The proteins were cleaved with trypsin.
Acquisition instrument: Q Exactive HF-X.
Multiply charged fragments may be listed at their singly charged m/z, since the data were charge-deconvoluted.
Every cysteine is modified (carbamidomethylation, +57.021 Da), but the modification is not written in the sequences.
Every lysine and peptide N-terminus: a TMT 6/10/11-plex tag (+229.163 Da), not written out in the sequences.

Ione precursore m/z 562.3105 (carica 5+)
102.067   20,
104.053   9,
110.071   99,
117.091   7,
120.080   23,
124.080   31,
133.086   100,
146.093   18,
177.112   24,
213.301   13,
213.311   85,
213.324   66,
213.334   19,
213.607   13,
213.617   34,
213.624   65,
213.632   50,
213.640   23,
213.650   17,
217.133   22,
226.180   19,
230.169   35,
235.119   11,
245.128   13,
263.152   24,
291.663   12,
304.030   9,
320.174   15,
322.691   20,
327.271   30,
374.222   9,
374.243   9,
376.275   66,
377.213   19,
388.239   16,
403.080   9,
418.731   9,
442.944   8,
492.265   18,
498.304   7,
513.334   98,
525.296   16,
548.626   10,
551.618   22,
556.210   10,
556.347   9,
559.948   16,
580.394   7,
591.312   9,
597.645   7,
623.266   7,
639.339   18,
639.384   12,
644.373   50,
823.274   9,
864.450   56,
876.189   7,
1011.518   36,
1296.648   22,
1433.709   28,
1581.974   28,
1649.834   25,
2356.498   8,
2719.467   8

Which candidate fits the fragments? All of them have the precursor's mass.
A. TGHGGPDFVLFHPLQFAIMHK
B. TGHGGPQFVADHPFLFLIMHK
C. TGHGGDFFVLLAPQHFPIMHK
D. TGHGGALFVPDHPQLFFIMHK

Answer: B, TGHGGPQFVADHPFLFLIMHK. Matched ions (b and y): 10 for A, 18 for B, 10 for C and 11 for D.

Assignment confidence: 99%
Fragment matches:
m/z 104.053: immonium M
m/z 110.071: immonium H
m/z 120.080: immonium F
m/z 217.133: int. PF-CO
m/z 230.169: intact tag
m/z 235.119: int. HP
m/z 245.128: int. PF
m/z 263.152: b3++
m/z 291.663: b4++
m/z 320.174: b5++
m/z 322.691: y3++
m/z 374.243: int. LFL
m/z 376.275: y1
m/z 388.239: b2
m/z 513.334: y2
m/z 525.296: b3
m/z 559.948: b14+++
m/z 591.312: b10++
m/z 597.645: b15+++
m/z 639.339: b5
m/z 639.384: y8++
m/z 644.373: y3
m/z 864.450: b7
m/z 1011.518: b8
m/z 1296.648: b11
m/z 1433.709: b12